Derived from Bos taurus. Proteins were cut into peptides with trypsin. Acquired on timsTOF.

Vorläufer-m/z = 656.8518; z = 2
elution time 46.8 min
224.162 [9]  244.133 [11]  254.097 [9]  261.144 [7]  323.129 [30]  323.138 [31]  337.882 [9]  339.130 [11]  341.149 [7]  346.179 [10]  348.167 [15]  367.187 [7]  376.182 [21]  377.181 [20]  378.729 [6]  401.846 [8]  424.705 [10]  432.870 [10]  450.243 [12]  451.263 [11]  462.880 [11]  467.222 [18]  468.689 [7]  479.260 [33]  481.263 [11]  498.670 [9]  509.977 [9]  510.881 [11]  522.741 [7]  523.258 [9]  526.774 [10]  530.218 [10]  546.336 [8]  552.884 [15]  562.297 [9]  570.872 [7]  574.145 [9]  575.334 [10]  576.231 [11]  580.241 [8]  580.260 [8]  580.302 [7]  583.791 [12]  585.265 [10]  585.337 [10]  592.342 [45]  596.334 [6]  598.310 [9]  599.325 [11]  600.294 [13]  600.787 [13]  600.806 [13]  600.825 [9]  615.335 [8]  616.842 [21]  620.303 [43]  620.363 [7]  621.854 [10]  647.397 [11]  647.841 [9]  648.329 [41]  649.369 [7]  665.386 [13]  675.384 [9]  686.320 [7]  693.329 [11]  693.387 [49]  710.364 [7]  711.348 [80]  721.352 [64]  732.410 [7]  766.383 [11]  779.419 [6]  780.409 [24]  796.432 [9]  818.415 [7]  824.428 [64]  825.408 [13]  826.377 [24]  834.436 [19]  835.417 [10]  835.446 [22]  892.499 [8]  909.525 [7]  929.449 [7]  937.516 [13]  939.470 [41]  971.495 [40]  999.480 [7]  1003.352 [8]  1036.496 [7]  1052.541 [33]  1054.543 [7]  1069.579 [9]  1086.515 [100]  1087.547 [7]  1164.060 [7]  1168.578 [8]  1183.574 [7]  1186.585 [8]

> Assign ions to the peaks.
- y3, 376.182
- y5, 620.303
- y6, 721.352
- y7, 834.436
- y8, 971.495
- y9, 1086.515
- b4, 479.260
- b5, 592.342
- b6, 693.387
- b7, 824.428
- b8, 937.516
- b9, 1052.541
- b9++, 526.774
- b10++, 583.791
- b6-H2O, 675.384
- a4, 451.263
- a7, 796.432
- a8, 909.525
- prec-H2O++, 647.841
- prec-NH3++, 648.329
- internal LTM, 346.179
- internal DHLT, 467.222

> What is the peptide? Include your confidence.
ILDHLTMIDNK (0.99)

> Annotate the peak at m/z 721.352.
Identity of m/z 721.352: y6 - the last 6 residues (TMIDNK), charge 1+.

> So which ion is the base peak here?
Ion y9 is the peak at m/z 1086.515: the last 9 residues (DHLTMIDNK), charge 1+.

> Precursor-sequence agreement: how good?
The computed m/z is 656.8501; the error is therefore +2.6 ppm.

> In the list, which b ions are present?
b4, b5, b6, b7, b8, b9 and b10.